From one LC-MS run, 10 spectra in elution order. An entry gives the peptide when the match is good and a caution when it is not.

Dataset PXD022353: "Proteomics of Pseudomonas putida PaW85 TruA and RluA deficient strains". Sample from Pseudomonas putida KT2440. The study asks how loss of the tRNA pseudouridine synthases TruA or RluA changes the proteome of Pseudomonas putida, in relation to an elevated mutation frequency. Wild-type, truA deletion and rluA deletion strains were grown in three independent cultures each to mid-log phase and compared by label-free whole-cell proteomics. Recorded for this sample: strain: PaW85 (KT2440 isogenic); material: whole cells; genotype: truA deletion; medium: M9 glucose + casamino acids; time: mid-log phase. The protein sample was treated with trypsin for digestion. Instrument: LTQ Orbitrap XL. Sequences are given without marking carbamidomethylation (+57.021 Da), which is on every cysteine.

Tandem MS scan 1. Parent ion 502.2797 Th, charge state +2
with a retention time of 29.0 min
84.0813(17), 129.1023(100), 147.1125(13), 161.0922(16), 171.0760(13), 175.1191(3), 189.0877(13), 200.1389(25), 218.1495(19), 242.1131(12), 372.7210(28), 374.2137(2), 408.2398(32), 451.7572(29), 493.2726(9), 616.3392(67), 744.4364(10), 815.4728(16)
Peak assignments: 175.1191 y1; 374.2137 y3; 616.3392 y5; 744.4364 y6; 372.7210 y6++; 815.4728 y7; 408.2398 y7++; 451.7572 y8++; 189.0877 b2; 171.0760 b2-H2O; 242.1131 b3-H2O; 161.0922 a2; 493.2726 prec-H2O++; 200.1389 internal AK; 84.0813 Imm-K-NH3
Suggested sequence: TSAKLEQAR (0.98)

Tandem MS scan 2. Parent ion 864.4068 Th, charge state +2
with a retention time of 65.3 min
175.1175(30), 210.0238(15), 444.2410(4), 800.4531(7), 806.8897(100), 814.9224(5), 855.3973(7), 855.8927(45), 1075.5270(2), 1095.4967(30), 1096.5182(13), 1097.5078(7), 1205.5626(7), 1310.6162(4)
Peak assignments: none made
Suggested sequence: unidentified

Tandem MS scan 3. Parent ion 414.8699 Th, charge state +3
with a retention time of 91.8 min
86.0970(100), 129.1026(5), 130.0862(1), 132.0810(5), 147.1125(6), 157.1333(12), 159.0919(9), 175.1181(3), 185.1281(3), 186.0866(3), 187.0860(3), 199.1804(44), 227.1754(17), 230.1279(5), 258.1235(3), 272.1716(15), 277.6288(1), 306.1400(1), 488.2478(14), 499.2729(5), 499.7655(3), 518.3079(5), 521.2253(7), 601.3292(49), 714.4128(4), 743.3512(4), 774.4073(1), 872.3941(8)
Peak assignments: 147.1125 y1; 743.3512 y6; 872.3941 y7; 185.1281 b2; 129.1026 y1-H2O; 130.0862 y1-NH3; 521.2253 y8-NH3++; 157.1333 a2; 230.1279 internal AW-CO; 258.1235 internal AW; 86.0970 Imm-L/I; 159.0919 Imm-W
Suggested sequence: IAWECDHALK (0.80)

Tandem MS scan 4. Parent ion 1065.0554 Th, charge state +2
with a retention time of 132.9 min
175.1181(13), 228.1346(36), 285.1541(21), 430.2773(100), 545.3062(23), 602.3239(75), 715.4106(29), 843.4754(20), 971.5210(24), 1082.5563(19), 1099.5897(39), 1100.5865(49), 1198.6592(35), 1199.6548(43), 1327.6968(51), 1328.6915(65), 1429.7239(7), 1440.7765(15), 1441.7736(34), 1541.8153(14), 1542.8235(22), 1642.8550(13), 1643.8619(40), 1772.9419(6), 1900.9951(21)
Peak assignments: none made
Suggested sequence: no peptide assigned
Part of the spectrum fits: VEGAETTLEVQQQLGDGVVR (2+, m/z 1064.56): 175.1181 y1; 430.2773 y4; 545.3062 y5; 602.3239 y6; 715.4106 y7; 971.5210 y9; 1099.5897 y10; 1198.6592 y11; 1327.6968 y12; 1440.7765 y13

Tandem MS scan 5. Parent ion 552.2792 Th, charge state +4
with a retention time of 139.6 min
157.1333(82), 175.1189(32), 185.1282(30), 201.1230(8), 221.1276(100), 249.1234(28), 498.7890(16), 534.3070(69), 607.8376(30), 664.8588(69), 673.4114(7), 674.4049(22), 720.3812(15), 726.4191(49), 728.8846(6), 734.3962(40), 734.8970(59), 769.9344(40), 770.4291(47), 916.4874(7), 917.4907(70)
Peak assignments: 175.1189 y1; 498.7890 y9++; 534.3070 y10++; 607.8376 y11++; 664.8588 y12++; 728.8846 y13++; 249.1234 b2; 720.3812 y13-NH3++; 221.1276 a2
Suggested sequence: TFIDDSAQNFATIHVSAGRR (0.90)

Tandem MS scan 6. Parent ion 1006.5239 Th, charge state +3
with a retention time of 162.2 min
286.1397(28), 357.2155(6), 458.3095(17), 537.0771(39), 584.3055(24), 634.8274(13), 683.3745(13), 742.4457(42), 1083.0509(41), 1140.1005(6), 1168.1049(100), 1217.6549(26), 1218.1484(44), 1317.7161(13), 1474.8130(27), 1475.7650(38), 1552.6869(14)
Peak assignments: 742.4457 y8; 1474.8130 y15; 1083.0509 y22++; 1168.1049 y24++; 1217.6549 y25++; 286.1397 b3; 584.3055 b6; 683.3745 b7; 1218.1484 y25++ isotope
Suggested sequence: LGDVAQVGLGGENYAVSAQFNGKPASGLAVK (0.60)

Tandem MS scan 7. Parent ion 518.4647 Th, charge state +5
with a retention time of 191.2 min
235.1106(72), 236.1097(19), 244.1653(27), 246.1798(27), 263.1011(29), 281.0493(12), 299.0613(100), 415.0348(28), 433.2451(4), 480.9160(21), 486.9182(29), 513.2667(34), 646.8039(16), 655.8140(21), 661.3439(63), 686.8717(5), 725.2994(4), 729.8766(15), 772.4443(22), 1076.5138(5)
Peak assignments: none made
Suggested sequence: unknown

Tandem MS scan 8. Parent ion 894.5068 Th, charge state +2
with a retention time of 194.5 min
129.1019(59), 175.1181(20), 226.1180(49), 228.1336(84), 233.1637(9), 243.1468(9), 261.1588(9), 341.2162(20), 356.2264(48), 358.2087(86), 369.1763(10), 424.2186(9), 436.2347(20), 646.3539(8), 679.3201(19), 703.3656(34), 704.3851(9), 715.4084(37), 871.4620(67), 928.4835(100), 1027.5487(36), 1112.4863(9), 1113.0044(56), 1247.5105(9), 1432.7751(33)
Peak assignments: 261.1588 y2; 358.2087 y3; 715.4084 y6; 1432.7751 y12; 243.1468 b2; 356.2264 b3; 129.1019 y1-H2O; 226.1180 b2-NH3
Suggested sequence: NKILFENLTPLFPNK (0.90)

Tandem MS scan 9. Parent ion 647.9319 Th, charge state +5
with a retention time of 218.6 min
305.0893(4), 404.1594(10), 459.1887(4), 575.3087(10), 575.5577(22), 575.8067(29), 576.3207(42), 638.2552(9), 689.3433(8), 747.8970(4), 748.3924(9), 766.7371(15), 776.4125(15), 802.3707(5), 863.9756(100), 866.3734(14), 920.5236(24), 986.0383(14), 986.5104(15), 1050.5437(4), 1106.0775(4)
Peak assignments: none made
Suggested sequence: unassigned

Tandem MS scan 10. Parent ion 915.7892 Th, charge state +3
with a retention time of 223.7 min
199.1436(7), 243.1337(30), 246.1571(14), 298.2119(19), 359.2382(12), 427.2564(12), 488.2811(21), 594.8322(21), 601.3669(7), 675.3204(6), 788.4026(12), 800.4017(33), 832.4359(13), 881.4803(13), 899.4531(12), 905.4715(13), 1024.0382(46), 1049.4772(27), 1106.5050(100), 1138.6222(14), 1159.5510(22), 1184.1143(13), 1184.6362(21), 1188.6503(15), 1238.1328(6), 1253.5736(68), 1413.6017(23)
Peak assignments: none made
Suggested sequence: no peptide assigned